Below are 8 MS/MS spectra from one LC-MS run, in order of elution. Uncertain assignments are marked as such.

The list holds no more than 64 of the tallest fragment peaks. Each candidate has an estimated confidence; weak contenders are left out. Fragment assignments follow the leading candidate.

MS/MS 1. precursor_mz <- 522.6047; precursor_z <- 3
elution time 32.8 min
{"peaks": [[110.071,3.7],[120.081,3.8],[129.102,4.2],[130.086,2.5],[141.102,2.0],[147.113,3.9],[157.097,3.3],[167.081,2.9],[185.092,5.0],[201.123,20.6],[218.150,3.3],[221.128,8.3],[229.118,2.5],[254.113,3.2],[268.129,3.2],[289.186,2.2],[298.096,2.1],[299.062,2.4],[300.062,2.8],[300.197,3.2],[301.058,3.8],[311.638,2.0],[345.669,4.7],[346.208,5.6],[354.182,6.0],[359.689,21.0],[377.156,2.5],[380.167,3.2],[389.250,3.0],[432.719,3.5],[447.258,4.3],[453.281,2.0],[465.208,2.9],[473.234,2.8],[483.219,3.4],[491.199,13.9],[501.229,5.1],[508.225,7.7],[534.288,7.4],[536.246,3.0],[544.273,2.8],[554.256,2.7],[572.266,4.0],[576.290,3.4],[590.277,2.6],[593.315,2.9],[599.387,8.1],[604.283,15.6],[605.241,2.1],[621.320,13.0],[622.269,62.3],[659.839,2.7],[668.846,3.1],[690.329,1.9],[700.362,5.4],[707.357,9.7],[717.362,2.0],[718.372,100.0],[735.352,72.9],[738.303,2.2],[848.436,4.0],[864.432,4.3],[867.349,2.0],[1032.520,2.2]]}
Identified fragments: 110.071 [H immonium], 129.102 [y1-H2O], 130.086 [y1-NH3], 147.113 [y1], 201.123 [a2], 229.118 [b2], 300.197 [y4++], 389.250 [y2], 599.387 [y4], 659.839 [y11-H2O++], 668.846 [y11++], 867.349 [b8]
Possible peptides:
1. DLEEDHAGVPLK[GG]K picked at isotope +1: medium

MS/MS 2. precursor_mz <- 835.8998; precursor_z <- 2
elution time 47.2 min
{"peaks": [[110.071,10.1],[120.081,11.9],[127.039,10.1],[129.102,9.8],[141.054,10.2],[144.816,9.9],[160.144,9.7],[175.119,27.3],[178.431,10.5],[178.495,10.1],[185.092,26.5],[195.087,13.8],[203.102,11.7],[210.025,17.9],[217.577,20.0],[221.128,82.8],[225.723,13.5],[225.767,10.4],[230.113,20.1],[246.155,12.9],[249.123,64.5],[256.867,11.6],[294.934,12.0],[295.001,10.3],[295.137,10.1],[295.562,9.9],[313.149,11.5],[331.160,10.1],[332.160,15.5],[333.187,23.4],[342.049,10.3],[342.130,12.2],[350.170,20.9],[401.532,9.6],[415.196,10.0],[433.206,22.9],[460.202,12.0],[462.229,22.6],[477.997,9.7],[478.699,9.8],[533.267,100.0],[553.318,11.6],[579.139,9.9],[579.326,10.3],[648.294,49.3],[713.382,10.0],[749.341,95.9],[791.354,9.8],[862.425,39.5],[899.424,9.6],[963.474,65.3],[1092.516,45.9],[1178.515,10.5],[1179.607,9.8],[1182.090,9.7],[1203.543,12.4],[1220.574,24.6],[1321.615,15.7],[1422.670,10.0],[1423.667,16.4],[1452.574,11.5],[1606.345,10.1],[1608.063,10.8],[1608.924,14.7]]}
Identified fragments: 120.081 [F immonium], 175.119 [y1], 185.092 [TT-H2O internal], 203.102 [TT internal], 221.128 [a2], 230.113 [TQ internal], 246.155 [y2], 249.123 [b2], 313.149 [TTQ-H2O internal], 331.160 [TTQ internal], 332.160 [b3-H2O], 333.187 [y3], 350.170 [b3], 433.206 [b4-H2O], 460.202 [TTQE internal], 462.229 [y4], 533.267 [y5], 648.294 [y6], 749.341 [y7], 791.354 [b7-H2O], 862.425 [y8], 963.474 [y9], 1092.516 [y10], 1203.543 [y11-NH3], 1220.574 [y11], 1321.615 [y12], 1422.670 [y13], 1423.667 [y13 13C]
Possible peptides:
1. TFTTQETITN[Deamidated]AESAR: high
Error: +3.3 ppm
Intensity explained: 69%
Residues whose order the peaks leave open: T1-F2

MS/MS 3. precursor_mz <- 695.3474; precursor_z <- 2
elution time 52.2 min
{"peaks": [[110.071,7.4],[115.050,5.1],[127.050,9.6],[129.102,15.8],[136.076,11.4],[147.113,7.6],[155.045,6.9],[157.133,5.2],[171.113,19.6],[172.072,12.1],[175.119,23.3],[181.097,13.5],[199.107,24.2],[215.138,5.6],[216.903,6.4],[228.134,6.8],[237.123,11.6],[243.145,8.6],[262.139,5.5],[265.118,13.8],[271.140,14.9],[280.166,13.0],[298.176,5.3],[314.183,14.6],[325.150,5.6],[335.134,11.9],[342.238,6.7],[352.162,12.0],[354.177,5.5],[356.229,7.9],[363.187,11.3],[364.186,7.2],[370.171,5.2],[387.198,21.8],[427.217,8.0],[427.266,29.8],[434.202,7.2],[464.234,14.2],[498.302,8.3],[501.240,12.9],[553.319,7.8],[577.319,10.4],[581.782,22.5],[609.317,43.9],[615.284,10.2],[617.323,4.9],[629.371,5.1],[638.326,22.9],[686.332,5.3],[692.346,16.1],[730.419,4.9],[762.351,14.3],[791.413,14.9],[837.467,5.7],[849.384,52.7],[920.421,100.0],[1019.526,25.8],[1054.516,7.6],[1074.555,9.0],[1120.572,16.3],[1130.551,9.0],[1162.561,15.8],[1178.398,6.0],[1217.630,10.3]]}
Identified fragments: 129.102 [y1-H2O], 147.113 [y1], 155.045 [b2-NH3], 172.072 [b2], 262.139 [y2], 280.166 [PTV-H2O internal], 298.176 [PTV internal], 352.162 [b4-H2O], 363.187 [y3], 370.171 [b4], 427.217 [PTVE internal], 464.234 [y4], 577.319 [y5], 609.317 [y11++], 686.332 [precursor-NH3++], 692.346 [y6], 791.413 [y7], 1019.526 [y9], 1120.572 [y10], 1217.630 [y11]
Possible peptides:
1. GNPTVEVDITTDK picked at isotope +1: high
Intensity explained: 29%
Residues whose order the peaks leave open: G1-N2, V5-E6

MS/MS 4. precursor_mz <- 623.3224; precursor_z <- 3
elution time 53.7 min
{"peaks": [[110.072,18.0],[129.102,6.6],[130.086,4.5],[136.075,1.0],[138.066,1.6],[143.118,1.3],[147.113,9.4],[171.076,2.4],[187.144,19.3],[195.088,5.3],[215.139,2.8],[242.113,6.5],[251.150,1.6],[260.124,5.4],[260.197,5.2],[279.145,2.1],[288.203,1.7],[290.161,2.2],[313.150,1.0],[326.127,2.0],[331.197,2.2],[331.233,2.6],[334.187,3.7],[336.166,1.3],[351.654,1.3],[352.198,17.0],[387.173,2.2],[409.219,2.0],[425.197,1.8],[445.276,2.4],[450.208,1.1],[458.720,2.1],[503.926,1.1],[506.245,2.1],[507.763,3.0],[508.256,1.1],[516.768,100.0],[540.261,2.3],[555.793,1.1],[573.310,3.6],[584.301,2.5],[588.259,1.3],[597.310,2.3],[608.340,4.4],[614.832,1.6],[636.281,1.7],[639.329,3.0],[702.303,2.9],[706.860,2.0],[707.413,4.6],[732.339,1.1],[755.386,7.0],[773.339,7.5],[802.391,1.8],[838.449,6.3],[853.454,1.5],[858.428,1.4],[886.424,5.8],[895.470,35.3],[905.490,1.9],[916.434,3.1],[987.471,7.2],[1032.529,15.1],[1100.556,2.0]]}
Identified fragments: 110.072 [H immonium], 171.076 [b2-H2O], 242.113 [b3-H2O], 260.124 [b3], 288.203 [y2], 555.793 [y10++], 706.860 [y14++], 755.386 [y15++], 853.454 [y7], 916.434 [b11]
Possible peptides:
1. TSAVPSGASTGVHEAVELR: fairly high
Error: +1.0 ppm
Intensity explained: 13%
Residues whose order the peaks leave open: T1-A3, S6-S9, T10-G11, H13-E17, L18-R19

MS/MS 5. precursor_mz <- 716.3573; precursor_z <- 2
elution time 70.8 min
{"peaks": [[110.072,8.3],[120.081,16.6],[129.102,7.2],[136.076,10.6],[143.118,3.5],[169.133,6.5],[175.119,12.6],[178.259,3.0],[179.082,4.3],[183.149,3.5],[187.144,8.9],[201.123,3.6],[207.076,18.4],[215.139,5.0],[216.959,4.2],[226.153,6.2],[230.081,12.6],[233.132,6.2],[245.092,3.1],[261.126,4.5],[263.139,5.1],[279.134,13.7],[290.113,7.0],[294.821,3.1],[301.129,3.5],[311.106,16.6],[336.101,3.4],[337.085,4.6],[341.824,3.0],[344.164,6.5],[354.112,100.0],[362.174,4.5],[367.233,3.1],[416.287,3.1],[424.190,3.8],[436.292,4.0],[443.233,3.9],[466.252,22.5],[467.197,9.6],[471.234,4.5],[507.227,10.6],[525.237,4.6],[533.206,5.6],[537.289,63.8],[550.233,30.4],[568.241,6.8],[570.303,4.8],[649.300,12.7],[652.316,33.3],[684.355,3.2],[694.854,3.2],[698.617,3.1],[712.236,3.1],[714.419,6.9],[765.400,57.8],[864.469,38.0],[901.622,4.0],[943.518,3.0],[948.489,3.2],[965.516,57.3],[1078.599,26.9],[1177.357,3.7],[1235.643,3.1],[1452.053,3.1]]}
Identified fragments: 110.072 [H immonium], 136.076 [Y immonium], 175.119 [y1], 179.082 [a1], 187.144 [IT-CO internal], 201.123 [TV internal], 207.076 [b1], 215.139 [IT internal], 233.132 [M[Oxidation]I-CO internal], 261.126 [M[Oxidation]I internal], 290.113 [b2-CH4SO], 336.101 [b2-H2O], 344.164 [M[Oxidation]IT-H2O internal], 354.112 [b2], 362.174 [M[Oxidation]IT internal], 466.252 [y4], 467.197 [b3], 537.289 [y5], 550.233 [b4-H2O], 568.241 [b4], 649.300 [b5-H2O], 652.316 [y6], 684.355 [precursor-CH4SO++], 765.400 [y7], 864.469 [y8], 948.489 [y9-NH3], 965.516 [y9], 1078.599 [y10]
Possible peptides:
1. [Carbamyl]-YM[Oxidation]ITVIDAPGHR: fairly high
Error: +1.7 ppm
Intensity explained: 74%
Residues whose order the peaks leave open: P9-H11

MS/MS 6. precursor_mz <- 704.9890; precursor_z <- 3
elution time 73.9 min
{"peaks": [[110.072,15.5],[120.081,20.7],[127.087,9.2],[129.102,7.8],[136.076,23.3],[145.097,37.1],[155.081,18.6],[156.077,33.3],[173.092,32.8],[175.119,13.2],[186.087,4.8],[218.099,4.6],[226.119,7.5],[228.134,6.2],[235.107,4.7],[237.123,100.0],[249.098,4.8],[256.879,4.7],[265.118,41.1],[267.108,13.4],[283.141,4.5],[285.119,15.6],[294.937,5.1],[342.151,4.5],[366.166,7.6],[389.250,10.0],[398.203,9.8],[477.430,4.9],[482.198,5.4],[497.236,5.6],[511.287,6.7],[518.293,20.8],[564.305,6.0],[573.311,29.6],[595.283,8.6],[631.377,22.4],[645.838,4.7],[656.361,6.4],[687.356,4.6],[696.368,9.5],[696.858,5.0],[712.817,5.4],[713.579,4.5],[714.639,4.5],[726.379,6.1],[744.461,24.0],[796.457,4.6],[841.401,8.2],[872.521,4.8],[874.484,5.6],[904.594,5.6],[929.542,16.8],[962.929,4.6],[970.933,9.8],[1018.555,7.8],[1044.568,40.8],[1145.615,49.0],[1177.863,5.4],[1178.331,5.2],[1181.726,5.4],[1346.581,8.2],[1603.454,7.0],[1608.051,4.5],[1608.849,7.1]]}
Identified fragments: 110.072 [H immonium], 120.081 [F immonium], 145.097 [a2], 155.081 [b2-H2O], 156.077 [y1], 173.092 [b2], 226.119 [b3-H2O], 228.134 [LGG internal], 267.108 [y2-H2O], 283.141 [b4-H2O], 285.119 [y2], 398.203 [y3], 511.287 [y4], 726.379 [y6], 841.401 [y7], 970.933 [y18++], 1346.581 [y12]
Possible peptides:
1. ATAGDTHLGGEDFDNTLLEH: fairly high
Error: +2.6 ppm
Intensity explained: 30%
Residues whose order the peaks leave open: A1-T2, A3-L8, G9-F13, N15-T16

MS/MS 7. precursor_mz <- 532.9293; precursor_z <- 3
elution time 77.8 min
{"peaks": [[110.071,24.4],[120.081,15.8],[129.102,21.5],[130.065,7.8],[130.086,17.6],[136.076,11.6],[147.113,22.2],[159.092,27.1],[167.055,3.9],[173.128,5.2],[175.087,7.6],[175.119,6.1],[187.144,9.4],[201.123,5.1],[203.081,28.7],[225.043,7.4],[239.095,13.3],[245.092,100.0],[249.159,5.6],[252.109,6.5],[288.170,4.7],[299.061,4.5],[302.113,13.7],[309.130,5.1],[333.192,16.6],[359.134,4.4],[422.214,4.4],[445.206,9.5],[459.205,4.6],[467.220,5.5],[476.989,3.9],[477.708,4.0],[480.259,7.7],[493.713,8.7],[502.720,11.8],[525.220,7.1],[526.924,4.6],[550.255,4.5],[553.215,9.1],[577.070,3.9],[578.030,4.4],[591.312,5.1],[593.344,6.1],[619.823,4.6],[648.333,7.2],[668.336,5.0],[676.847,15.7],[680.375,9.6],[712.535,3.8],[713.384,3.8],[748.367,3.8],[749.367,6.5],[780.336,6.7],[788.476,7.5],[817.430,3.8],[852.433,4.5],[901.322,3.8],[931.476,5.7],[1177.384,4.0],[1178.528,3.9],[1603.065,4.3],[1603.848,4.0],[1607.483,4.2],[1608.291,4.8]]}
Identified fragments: 110.071 [H immonium], 120.081 [F immonium], 129.102 [y1-H2O], 130.086 [y1-NH3], 147.113 [y1], 159.092 [W immonium], 173.128 [SL-CO internal], 201.123 [SL internal], 245.092 [b2], 252.109 [NH internal], 302.113 [b3], 309.130 [GGGH internal], 333.192 [y2], 359.134 [b4], 422.214 [GHIN internal], 459.205 [b9++], 480.259 [y3], 493.713 [b10-H2O++], 502.720 [b10++], 525.220 [a6], 526.924 [precursor-H2O+++], 550.255 [b11-H2O++], 553.215 [b6], 591.312 [y9++], 593.344 [y4], 619.823 [y10++], 648.333 [y11++], 668.336 [y12-NH3++], 676.847 [y12++], 680.375 [y5], 780.336 [b8], 817.430 [y6], 931.476 [y7]
Possible peptides:
1. FN[Ammonia-loss]GGGHINHSLFWK: medium

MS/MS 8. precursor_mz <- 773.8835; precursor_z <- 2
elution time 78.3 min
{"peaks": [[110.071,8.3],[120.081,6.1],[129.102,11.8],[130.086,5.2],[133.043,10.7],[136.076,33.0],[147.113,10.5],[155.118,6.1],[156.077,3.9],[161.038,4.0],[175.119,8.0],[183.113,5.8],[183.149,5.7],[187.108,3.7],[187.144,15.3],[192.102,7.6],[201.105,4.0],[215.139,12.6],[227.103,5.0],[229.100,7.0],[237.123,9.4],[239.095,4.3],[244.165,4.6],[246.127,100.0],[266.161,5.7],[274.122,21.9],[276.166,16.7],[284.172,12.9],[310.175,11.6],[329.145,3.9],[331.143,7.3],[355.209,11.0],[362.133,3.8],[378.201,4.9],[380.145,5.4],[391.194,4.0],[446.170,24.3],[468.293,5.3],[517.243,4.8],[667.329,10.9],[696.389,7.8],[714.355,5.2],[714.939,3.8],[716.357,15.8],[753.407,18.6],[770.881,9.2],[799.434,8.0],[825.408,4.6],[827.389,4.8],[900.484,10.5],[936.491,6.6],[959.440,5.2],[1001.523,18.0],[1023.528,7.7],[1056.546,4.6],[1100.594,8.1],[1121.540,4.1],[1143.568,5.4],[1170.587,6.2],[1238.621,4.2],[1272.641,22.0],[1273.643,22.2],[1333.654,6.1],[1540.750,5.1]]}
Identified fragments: 110.071 [H immonium], 120.081 [F immonium], 129.102 [y1-H2O], 130.086 [y1-NH3], 133.043 [a1], 147.113 [y1], 201.105 [PM-CO internal], 229.100 [PM internal], 246.127 [a2], 266.161 [y2-H2O], 274.122 [b2], 284.172 [y2], 331.143 [b3], 355.209 [y3], 446.170 [b4], 468.293 [y4], 696.389 [y6], 753.407 [y7], 1001.523 [y9], 1100.594 [y10], 1272.641 [y12], 1273.643 [y12 13C]
Possible peptides:
1. C[Carbamidomethyl]IGDVTFGPMLAHK picked at isotope +1: high
Intensity explained: 53%
Residues whose order the peaks leave open: C1-I2, T6-F7, P9-M10

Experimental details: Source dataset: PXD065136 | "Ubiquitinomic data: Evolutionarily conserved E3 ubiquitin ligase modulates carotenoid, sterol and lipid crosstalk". Source species: Phaffia rhodozyma. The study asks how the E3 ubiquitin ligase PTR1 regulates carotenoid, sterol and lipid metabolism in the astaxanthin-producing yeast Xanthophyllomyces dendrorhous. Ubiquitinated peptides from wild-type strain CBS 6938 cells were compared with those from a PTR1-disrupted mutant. The sample: strain: CBS 6938; material: cells; time: 12 h culture; extract: K-ε-GG ubiquitin remnant peptide enrichment. The sample was digested using trypsin. Tandem mass spectra were obtained on Q Exactive HF-X by means of HCD fragmentation.